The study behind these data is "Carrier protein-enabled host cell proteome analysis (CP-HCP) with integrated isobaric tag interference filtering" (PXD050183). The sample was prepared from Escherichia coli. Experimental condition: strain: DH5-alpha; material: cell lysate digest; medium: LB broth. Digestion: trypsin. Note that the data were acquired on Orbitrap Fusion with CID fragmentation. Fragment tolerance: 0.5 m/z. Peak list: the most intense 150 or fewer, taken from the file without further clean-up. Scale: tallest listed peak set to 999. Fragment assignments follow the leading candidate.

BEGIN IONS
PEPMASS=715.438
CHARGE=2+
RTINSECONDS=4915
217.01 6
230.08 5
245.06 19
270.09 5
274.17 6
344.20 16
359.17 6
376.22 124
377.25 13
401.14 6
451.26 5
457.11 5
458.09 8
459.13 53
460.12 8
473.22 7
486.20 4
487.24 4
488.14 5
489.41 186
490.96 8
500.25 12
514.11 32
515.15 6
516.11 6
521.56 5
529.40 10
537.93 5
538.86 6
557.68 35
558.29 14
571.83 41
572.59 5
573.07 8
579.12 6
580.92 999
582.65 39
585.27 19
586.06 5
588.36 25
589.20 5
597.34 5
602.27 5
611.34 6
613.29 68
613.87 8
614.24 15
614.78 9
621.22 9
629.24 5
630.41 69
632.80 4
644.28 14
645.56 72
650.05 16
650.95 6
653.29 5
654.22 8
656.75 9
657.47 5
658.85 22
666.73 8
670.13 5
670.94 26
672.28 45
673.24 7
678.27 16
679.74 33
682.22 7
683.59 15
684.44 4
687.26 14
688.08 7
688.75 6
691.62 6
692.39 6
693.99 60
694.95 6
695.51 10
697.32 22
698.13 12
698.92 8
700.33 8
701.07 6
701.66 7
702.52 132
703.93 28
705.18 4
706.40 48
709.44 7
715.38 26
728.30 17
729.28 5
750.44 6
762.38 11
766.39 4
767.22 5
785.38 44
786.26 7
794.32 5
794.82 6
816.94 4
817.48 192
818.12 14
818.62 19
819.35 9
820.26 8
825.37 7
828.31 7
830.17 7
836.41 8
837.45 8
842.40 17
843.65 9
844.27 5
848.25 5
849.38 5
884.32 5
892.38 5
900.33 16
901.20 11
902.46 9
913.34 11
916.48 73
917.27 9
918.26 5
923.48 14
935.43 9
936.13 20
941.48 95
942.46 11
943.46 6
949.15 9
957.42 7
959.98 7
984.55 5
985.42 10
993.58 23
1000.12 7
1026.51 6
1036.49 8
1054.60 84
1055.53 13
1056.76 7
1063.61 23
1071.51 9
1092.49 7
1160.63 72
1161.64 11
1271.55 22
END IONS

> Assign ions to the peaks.
376.22 → y_1
377.25 → y_1 isotope
489.41 → y_2
571.83 → y_9-H2O++
580.92 → y_9++
588.36 → y_3
589.20 → y_3 isotope
613.29 → b_6
630.41 → y_10++
645.56 → y_4
658.85 → y_11++
702.52 → y_5
706.40 → precursor-H2O++
785.38 → b_8
786.26 → b_8 isotope
817.48 → y_6
916.48 → y_7
941.48 → b_10
942.46 → b_10 isotope
1054.60 → b_11
1055.53 → b_11 isotope
1063.61 → y_8
1160.63 → y_9
1161.64 → y_9 isotope

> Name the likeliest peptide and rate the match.
IGVPFVDGGVIK(tmt) - 99%

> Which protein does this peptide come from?
Large ribosomal subunit protein bL21 (rplU, P0AG49), residues 49 to 60.

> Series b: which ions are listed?
b6, b8, b10 and b11.

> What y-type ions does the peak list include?
y1, y2, y3, y4, y5, y6, y7, y8, y9, y10 and y11.

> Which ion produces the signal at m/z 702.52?
Peak m/z 702.52 -> y_5: the last 5 residues (GGVIK), charge 1+.